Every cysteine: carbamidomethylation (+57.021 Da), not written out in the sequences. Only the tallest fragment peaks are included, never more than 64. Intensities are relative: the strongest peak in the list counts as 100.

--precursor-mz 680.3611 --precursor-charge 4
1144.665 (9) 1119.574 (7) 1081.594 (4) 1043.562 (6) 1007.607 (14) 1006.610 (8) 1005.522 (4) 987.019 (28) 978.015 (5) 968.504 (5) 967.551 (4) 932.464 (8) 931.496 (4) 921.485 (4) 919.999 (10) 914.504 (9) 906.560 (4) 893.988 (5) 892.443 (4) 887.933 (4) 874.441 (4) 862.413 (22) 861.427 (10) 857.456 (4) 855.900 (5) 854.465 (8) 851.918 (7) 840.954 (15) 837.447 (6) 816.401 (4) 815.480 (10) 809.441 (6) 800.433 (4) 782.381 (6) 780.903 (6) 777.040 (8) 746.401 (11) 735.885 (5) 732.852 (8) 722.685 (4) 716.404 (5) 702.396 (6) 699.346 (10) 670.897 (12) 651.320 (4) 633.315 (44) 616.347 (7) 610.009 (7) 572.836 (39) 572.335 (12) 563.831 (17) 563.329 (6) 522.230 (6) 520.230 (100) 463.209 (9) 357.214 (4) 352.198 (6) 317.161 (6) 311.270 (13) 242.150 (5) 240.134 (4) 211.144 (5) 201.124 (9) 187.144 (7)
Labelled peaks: 463.209: y3 +CQR, 520.230: y4 +G, 633.315: y5 +I, 317.161: y5++, 746.401: y6 +L, 861.427: y7 +D, 932.464: y8 +A, 800.433: y14++, 857.456: y15++ +N, 357.214: b3 +EKV, 892.443: b8, 1005.522: b9 +I, 1119.574: b10 +N, 780.903: b14++, 837.447: b15++ +L, 893.988: b16++ +L, 987.019: b18++ +AD, 1043.562: b19++ +L, 240.134: b2-H2O, 874.441: b8-H2O, 978.015: b18-H2O++, 201.124: int(VT)
Potential peptides: {"EKVTVM(ox)STINPTKDLLADLIGCQR": 0.99}
Modified residues: oxidation on M6; Chemical formula: C115H200N32O39S2; Precursor error: +2.2 ppm; Backbone bonds with an ion: 12 of 23; Source protein: Serine/threonine-protein kinase PRP4 homolog (PRP4K, Q13523); Observed mass: 2717.415 Da; Residues the ladder does not order: E1-V3, T4-T8, P11-D14, C22-R24

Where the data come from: Sample from Homo sapiens. Sample details: strain: HEK293T; material: cells; treatment: MAGED2 wild type bait; genotype: MAGED2 wild type. Proteins were subjected to digestion with trypsin. For these spectra the fragmentation method was HCD.